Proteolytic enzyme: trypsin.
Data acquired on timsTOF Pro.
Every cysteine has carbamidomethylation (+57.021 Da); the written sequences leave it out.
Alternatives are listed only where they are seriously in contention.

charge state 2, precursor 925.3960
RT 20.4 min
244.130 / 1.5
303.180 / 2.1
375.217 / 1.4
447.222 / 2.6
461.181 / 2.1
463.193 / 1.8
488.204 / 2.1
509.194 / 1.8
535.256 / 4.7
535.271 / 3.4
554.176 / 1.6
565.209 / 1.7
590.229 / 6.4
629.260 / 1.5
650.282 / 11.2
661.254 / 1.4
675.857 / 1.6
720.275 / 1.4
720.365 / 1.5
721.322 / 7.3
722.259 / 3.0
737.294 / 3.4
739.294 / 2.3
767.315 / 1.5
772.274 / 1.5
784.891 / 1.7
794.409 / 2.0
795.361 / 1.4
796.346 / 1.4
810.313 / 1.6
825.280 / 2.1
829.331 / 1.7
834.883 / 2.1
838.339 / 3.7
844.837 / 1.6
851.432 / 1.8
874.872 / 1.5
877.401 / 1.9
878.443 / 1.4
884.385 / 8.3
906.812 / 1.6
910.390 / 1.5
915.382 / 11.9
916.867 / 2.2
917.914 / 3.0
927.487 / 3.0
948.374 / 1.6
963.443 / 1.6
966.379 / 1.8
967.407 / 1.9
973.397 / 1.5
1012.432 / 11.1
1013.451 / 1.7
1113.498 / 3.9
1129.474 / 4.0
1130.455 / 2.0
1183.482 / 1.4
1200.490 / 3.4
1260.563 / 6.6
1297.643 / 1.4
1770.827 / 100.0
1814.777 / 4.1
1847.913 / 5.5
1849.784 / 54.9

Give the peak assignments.
375.22 is y3 +LDK, 535.26 is y4 +C, 650.28 is y5 +N[Deamidated], 721.32 is y6 +A, 884.39 is y7 +Y, 1012.43 is y8 +Q, 1113.50 is y9 +T, 1260.56 is y10 +F, 874.87 is y14^2, 461.18 is b4, 590.23 is b5 +E, 737.29 is b6 +F, 838.34 is b7 +T, 1129.47 is b9 +QY, 1200.49 is b10 +A, 244.13 is y2-H2O, 720.28 is b6-NH3, 948.37 is b8-H2O, 1183.48 is b10-NH3, 916.87 is prec-NH3^2, 1849.78 is prec

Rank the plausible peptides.
1. TCAQEFTQYAN[Deamidated]CLDK 0.98